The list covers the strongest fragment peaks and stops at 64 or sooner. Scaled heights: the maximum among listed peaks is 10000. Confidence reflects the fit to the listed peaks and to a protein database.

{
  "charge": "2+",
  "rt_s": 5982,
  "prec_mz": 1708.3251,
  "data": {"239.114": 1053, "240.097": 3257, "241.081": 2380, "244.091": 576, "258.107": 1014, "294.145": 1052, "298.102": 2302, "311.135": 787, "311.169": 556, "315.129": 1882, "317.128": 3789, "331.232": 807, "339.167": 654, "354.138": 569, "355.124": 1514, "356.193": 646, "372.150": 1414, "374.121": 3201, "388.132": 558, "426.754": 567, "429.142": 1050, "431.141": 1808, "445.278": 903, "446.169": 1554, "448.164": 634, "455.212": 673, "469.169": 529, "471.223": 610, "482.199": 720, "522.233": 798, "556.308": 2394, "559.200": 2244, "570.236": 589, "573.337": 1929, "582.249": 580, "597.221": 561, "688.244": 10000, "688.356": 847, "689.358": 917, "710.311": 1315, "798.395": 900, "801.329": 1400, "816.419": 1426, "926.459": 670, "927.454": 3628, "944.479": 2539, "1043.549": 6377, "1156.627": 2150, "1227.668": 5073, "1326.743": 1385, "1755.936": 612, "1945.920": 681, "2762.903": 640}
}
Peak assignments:
* 331.232 = y3 +IAK
* 445.278 = y4 +N
* 573.337 = y5 +Q
* 688.356 = y6 +D
* 816.419 = y7 +Q
* 944.479 = y8 +Q
* 1043.549 = y9 +V
* 1156.627 = y10 +I
* 1227.668 = y11 +A
* 1326.743 = y12 +V
* 448.164 = b4
* 556.308 = y5-NH3
* 798.395 = y7-H2O
* 926.459 = y8-H2O
* 927.454 = y8-NH3
* 374.121 = b3-NH3
* 431.141 = b4-NH3
* 559.200 = b5-NH3
* 688.244 = b6-NH3
* 801.329 = b7-NH3
* 240.097 = QE-H2O internal
* 244.091 = QD internal
* 258.107 = QE internal
* 315.129 = GQE internal
* 317.128 = MGQ internal
* 356.193 = VQQ internal
* 372.150 = QQD internal
* 388.132 = EEE internal
* 446.169 = MGQE internal
* 471.223 = VQQD internal
Putative IDs:
* QMMGQEITEEEVQQAQQTVAIVQQDQNIAK	0.90
Chemical formula: C141H235N41O53S2 | Theoretical neutral mass: 3414.6395 Da | Precursor error: -1.1 ppm | Matched intensity: 76% | Neutral mass: 3414.636 Da | Residues the ladder does not order: Q1-G4, Q5-T18, I28-K30

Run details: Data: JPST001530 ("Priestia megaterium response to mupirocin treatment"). Source species: Priestia megaterium NBRC 15308 = ATCC 14581. Recorded for this sample: strain: NBRC 15308 (ATCC 14581). Protease for the digest: trypsin. Note that the instrument was Q Exactive.